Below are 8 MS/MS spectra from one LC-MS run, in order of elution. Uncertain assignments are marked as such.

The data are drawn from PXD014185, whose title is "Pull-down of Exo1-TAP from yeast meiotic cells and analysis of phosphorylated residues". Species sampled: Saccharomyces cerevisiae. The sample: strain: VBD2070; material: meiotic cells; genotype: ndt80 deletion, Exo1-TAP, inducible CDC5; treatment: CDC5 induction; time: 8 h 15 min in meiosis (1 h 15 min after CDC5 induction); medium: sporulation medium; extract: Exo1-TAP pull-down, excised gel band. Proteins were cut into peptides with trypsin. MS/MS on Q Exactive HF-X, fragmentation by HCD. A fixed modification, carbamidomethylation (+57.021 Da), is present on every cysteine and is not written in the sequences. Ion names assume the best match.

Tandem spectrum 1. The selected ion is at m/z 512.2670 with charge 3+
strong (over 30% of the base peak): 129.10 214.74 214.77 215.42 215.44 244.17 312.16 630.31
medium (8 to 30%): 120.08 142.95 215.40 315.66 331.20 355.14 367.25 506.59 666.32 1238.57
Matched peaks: 244.17 y2 +PK; 331.20 y3 +S; 630.31 y6 +PSD; 315.66 y6^2; 129.10 y1-18; 506.59 p-17^3; 120.08 immonium F
Peptide call: KGTQNFTKPSDSPK
Match confidence: toss-up
Other possibilities: n/a

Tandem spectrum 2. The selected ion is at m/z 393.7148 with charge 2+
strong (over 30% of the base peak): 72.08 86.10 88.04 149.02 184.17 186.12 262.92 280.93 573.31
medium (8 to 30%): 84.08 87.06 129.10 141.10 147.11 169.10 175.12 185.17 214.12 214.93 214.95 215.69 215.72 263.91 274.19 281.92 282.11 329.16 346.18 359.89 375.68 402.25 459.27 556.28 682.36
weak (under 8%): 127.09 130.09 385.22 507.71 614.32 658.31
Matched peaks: 175.12 y1 +R; 346.18 y3 +GN; 459.27 y4 +L; 573.31 y5 +N; 214.12 b2 +NV; 329.16 y3-17; 556.28 y5-17; 87.06 a1; 186.12 a2; 72.08 immonium V; 86.10 immonium L/I
Peptide call: NVNLGNR
Match confidence: likely
Other possibilities: n/a

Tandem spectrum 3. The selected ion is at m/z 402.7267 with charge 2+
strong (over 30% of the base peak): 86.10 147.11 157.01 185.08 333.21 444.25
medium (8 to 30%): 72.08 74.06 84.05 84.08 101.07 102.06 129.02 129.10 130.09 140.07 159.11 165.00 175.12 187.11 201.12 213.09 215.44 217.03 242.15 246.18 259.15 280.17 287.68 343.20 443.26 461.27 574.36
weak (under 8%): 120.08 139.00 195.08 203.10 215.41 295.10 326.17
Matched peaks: 147.11 y1 +K; 246.18 y2 +V; 333.21 y3 +S; 461.27 y4 +Q; 574.36 y5 +L; 287.68 y5^2; 129.10 y1-18; 130.09 y1-17; 443.26 y4-18; 444.25 y4-17; 213.09 b2-18; 326.17 b3-18; 102.06 a1; 203.10 a2; 159.11 internal SV-28; 187.11 internal SV; 242.15 internal LQ; 343.20 internal TLQ; 72.08 immonium V; 74.06 immonium T; 84.05 immonium E-18; 84.08 immonium K-17; 86.10 immonium L/I; 101.07 immonium Q
Peptide call: ETLQSVK
Match confidence: very likely
Other possibilities: n/a
Precursor mass error: -0.0 ppm; Share of listed intensity explained: 67%; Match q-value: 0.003

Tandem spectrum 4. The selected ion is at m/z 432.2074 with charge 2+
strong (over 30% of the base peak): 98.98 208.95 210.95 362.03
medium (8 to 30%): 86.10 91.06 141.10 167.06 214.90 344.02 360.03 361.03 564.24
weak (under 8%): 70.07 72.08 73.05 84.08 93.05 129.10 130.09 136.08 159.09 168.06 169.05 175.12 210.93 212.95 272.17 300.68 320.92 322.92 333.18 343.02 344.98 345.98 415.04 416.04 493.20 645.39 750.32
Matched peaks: 333.18 y3 +GEK; 493.20 y4 +C; 564.24 y5 +A; 750.32 y6 +W; 129.10 y1-18; 130.09 y1-17; 272.17 a2; 84.08 immonium K-17; 86.10 immonium L/I; 159.09 immonium W
Peptide call: LWACGEK
Match confidence: very likely
Other possibilities: n/a
Precursor mass error: -0.6 ppm; Share of listed intensity explained: 14%; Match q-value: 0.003

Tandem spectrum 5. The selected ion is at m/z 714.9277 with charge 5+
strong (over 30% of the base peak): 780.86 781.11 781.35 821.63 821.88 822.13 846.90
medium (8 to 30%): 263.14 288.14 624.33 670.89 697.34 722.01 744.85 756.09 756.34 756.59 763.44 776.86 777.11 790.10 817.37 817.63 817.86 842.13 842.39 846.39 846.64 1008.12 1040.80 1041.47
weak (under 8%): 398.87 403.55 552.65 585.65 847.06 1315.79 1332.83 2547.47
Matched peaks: no ion series assigned
Peptide call: not identified

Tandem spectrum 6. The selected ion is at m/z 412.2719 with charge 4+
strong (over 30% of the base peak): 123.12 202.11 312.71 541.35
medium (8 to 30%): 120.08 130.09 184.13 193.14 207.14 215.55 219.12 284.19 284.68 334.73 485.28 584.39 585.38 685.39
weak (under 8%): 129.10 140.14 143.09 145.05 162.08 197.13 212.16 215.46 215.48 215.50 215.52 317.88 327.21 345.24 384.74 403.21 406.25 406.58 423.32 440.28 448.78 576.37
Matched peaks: no ion series assigned
Peptide call: unknown

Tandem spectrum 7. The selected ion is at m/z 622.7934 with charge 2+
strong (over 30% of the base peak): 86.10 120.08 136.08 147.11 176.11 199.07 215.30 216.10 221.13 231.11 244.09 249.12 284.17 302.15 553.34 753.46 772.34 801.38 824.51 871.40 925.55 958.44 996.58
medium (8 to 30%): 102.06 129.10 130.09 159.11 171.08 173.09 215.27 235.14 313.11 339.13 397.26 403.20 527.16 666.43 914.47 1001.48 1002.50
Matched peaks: 147.11 y1 +K; 801.38 y6; 914.47 y7 +L; 1001.48 y8 +S; 244.09 b2 +NE; 129.10 y1-18; 130.09 y1-17; 313.11 b3-18; 216.10 a2; 86.10 immonium L/I; 102.06 immonium E; 120.08 immonium F; 136.08 immonium Y
Peptide call: NESLSFQYEK
Match confidence: very likely
Other possibilities: n/a
Precursor mass error: +0.1 ppm; Share of listed intensity explained: 29%; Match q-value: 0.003
Probably co-isolated: FTATASLGVIHK, 2+, precursor 622.85. Ions: 249.12 b2; 284.17 y2; 397.26 y3; 553.34 y5; 666.43 y6; 753.46 y7; 925.55 y9; 996.58 y10

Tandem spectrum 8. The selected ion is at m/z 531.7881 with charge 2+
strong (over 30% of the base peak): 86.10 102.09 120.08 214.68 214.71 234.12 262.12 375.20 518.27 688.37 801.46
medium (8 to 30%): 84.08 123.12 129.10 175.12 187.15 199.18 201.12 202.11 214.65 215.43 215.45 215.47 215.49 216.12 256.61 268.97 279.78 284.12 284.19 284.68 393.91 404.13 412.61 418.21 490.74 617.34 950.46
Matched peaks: no ion series assigned
Peptide call: no reliable match